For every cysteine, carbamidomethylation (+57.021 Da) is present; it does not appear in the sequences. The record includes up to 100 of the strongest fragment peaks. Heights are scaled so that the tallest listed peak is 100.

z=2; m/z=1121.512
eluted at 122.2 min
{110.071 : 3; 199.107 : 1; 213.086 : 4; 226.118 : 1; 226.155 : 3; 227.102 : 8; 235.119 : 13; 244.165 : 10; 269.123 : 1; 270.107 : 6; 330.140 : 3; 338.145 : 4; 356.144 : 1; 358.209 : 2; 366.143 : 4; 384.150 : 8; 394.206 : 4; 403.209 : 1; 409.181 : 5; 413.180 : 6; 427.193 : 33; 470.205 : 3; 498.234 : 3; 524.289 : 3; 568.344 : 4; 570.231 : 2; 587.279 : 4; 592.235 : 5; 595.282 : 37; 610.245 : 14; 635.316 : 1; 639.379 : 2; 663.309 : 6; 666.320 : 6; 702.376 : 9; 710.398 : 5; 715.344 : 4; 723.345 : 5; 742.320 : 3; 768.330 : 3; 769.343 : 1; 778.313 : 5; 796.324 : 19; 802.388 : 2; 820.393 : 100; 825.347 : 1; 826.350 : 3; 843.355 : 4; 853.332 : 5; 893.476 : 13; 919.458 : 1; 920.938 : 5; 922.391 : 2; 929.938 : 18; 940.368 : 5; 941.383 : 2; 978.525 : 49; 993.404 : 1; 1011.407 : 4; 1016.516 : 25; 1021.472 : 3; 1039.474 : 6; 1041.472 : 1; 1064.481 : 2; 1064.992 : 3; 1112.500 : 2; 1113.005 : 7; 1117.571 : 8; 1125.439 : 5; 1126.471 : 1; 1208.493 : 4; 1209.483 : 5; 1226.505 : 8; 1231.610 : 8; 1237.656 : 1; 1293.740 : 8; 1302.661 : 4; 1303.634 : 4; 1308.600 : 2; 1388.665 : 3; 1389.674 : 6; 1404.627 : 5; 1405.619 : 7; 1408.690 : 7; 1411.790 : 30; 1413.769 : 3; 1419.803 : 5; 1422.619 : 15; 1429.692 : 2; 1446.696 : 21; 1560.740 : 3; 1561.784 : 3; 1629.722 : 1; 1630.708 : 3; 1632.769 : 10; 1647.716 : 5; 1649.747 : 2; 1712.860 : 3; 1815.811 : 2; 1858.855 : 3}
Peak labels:
y3 330.140
y4 427.193
y5 498.234
y6 595.282
y7 666.320
y8 723.345
y9 820.393
y10 919.458
y11 1016.516
y12 1117.571
y13 1231.610
y14 1302.661
y15 1389.674
y16 1446.696
y17 1632.769
y19 1858.855
y19++ 929.938
y22++ 1064.481
b4 269.123
b5 384.150
b7 610.245
b8 796.324
b9 853.332
b10 940.368
b11 1011.407
b12 1125.439
b13 1226.505
b15 1422.619
b18 1647.716
b20 1815.811
y4-H2O 409.181
y9-H2O 802.388
y16-NH3 1429.692
y16-NH3++ 715.344
y19-H2O++ 920.938
b5-H2O 366.143
b7-H2O 592.235
b8-H2O 778.313
b11-H2O 993.404
b13-H2O 1208.493
b13-NH3 1209.483
b15-H2O 1404.627
b15-NH3 1405.619
b18-H2O 1629.722
b18-NH3 1630.708
a8 768.330
a9 825.347
p-H2O++ 1112.500
p-NH3++ 1113.005
int. TP 199.107
int. PD 213.086
int. PGA 226.118
int. PE 227.102
int. PH 235.119
int. GPD 270.107
int. PGAPA 394.206
int. PAPH 403.209
int. PEW 413.180
int. PEWG 470.205
imm. H 110.071
y22++ M+1 1064.992
Ranked matches:
- GGGPDPEWGSANTPVPGAPAPHSS [99%]
Molecular formula: C97H140N28O34
Intensity explained: 70%
Protein match: Prostate-associated microseminoprotein (MSMP, Q1L6U9)
Species: Homo sapiens
Precursor neutral mass: 2241.009 Da
Stretches of unproven order: G3-P4, P6-E7, H22-S24

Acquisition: Species: Homo sapiens. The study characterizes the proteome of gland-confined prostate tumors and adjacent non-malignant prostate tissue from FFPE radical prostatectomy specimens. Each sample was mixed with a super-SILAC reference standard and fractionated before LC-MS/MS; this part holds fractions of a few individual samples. Recorded for this sample: material: FFPE prostate tissue; method: super-SILAC spike-in, SAX fractionation, Q Exactive. Fragmentation was done with HCD.